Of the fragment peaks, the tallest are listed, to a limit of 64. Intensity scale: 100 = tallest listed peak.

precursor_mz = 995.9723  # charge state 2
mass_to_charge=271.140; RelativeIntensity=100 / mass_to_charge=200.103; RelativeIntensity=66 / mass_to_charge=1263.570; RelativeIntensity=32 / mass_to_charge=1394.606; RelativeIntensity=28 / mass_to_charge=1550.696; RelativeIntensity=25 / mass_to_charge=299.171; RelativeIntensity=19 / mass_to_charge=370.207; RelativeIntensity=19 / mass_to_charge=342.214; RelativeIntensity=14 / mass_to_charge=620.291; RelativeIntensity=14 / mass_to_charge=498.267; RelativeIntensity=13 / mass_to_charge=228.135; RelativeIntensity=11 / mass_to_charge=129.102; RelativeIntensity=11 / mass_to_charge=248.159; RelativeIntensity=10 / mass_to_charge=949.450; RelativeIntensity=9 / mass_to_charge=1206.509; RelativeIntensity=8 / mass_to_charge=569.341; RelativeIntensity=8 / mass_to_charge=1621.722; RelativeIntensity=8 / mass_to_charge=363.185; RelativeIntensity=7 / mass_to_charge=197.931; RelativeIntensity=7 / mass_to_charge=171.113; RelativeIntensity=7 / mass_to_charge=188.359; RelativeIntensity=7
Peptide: AQAVAGVMGGAESE[Methyl]VQEDTK
Confidence: 0.70
Next best: AQAVAGVMGGAE[Methyl]SEVQEDTK, 0.10; AQAVAGVMGGAESEVQE[Methyl]DTK, 0.05
Protein match: Phenylalanine--tRNA ligase beta subunit (pheT, P17922)
Protein positions: 319-338
Species: Bacillus subtilis
Neutral mass: 1989.930 Da
Assigned peaks (first sequence):
mass_to_charge=271.140; RelativeIntensity=100; ann=b3 / mass_to_charge=200.103; RelativeIntensity=66; ann=b2 / mass_to_charge=1263.570; RelativeIntensity=32; ann=y12 / mass_to_charge=1394.606; RelativeIntensity=28; ann=y13 / mass_to_charge=1550.696; RelativeIntensity=25; ann=y15 / mass_to_charge=299.171; RelativeIntensity=19; ann=int. QAV / mass_to_charge=370.207; RelativeIntensity=19; ann=b4 / mass_to_charge=342.214; RelativeIntensity=14; ann=a4 / mass_to_charge=620.291; RelativeIntensity=14; ann=y5 / mass_to_charge=498.267; RelativeIntensity=13; ann=b6 / mass_to_charge=228.135; RelativeIntensity=11; ann=int. VQ / mass_to_charge=129.102; RelativeIntensity=11; ann=y1-H2O / mass_to_charge=248.159; RelativeIntensity=10; ann=y2 / mass_to_charge=949.450; RelativeIntensity=9; ann=y8 / mass_to_charge=1206.509; RelativeIntensity=8; ann=n/a / mass_to_charge=569.341; RelativeIntensity=8; ann=n/a / mass_to_charge=1621.722; RelativeIntensity=8; ann=y16 / mass_to_charge=363.185; RelativeIntensity=7; ann=y3 / mass_to_charge=197.931; RelativeIntensity=7; ann=n/a / mass_to_charge=171.113; RelativeIntensity=7; ann=int. AV / mass_to_charge=188.359; RelativeIntensity=7; ann=n/a

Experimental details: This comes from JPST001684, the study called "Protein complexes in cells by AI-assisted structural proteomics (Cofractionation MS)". The origin of the sample is Bacillus subtilis subsp. subtilis str. 168. The proteins had been digested by trypsin. Acquired on Q Exactive.